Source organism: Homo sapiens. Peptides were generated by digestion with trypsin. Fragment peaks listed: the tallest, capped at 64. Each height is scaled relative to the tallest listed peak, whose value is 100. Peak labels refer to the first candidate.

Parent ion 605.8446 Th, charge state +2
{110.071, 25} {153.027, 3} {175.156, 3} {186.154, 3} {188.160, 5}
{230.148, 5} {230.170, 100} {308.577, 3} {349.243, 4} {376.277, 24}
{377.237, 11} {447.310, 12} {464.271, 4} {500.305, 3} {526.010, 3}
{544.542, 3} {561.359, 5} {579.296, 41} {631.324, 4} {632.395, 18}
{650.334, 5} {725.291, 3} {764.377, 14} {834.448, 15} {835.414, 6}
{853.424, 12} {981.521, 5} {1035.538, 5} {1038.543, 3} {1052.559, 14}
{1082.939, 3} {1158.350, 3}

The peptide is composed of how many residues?
Its length is 7 residues.

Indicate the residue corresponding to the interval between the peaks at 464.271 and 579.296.
They sit 115.025 apart, and that matches aspartate (D) (residue mass 115.027).

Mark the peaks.
376.277 y1, 447.310 y2, 561.359 y3, 632.395 y4, 834.448 y6, 377.237 b1, 464.271 b2, 579.296 b3, 650.334 b4, 764.377 b5, 835.414 b6, 349.243 a1, 230.170 tag ion

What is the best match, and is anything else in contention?
[+229.1629]-FSDANAK[+229.1629] [almost certain]